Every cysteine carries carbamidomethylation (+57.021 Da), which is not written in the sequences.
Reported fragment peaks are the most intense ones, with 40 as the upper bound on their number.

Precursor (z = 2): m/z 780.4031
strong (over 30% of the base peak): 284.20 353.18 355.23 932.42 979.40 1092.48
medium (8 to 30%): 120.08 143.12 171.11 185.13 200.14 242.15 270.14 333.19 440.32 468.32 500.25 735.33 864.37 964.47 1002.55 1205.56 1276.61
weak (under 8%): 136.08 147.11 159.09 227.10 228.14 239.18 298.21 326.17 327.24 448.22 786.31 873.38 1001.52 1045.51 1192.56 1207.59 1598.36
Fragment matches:
147.11: y1 +K
333.19: y2 +W
448.22: y3 +D
735.33: y6 +GET
864.37: y7 +E
979.40: y8 +D
1092.48: y9 +I
1205.56: y10 +L
1276.61: y11 +A
171.11: b2 +GI
284.20: b3 +L
355.23: b4 +A
468.32: b5 +L
143.12: a2
327.24: a4
440.32: a5
185.13: int. LA
298.21: int. ILA
159.09: Imm-W
Proposed peptide: GILALIDEGETDWK
Certainty: 99%
PTMs: none | Monoisotopic mass: 1558.7879 Da | Precursor mass error: +2.4 ppm | Matched intensity: 54% | Protein: Inorganic pyrophosphatase 2, mitochondrial (PPA2, Q9H2U2) | Position in protein: 190-203 | Protein's organism: Homo sapiens | Measured neutral mass: 1558.792 Da

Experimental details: The sample was taken from Homo sapiens. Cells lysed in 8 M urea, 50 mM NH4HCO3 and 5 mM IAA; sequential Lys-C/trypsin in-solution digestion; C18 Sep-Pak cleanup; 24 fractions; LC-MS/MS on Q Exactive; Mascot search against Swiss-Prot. The sample: run type: fraction series; strain: Hep3B; material: cells; health: hepatocellular carcinoma; method: Q Exactive, data-dependent LC-MS/MS; fraction: fraction 5. Tandem mass spectra were obtained by HCD.